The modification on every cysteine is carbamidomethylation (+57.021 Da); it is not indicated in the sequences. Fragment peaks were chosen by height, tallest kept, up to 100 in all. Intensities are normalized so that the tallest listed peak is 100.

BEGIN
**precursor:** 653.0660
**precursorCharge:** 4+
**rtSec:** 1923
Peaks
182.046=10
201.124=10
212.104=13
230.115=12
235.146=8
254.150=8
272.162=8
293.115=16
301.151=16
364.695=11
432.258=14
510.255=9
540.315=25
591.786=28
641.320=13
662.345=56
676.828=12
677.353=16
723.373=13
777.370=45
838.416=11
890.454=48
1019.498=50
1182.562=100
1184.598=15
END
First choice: SAKPVGPEDM(+15.99)GATAVYELDTEKER, 0.90
Mods: oxidation on M10
Calculated monoisotopic mass: 2608.2327 Da
Mass error: +0.9 ppm
Explained intensity: 84%
Bonds covered: 9 of 23
Observed mass: 2608.235 Da
Order not shown by the fragments: S1-G6, P7-T13, T20-E21, K22-R24
Annotation: 432.258 y3 +KER, 662.345 y5 +TE, 777.370 y6 +D, 890.454 y7 +L, 1019.498 y8 +E, 510.255 y8²⁺, 1182.562 y9 +Y, 591.786 y9²⁺, 641.320 y10²⁺ +V, 676.828 y11²⁺ +A, 540.315 b6, 212.104 int. GAT-H2O, 230.115 int. GAT, 254.150 int. PVG, 272.162 int. TAV, 293.115 int. YE, 301.151 int. GATA

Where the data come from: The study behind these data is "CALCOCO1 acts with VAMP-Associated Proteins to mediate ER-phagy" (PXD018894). The analysed material came from Homo sapiens. Experimental condition: strain: Flp-In T-REx HEK293; material: cell lysate; genotype: stable expression of EGFP-CALCOCO1; treatment: bait: EGFP-CALCOCO1; extract: GFP immunoprecipitate. The proteins underwent trypsin digestion. The spectra come from Q Exactive, and fragmentation was by HCD.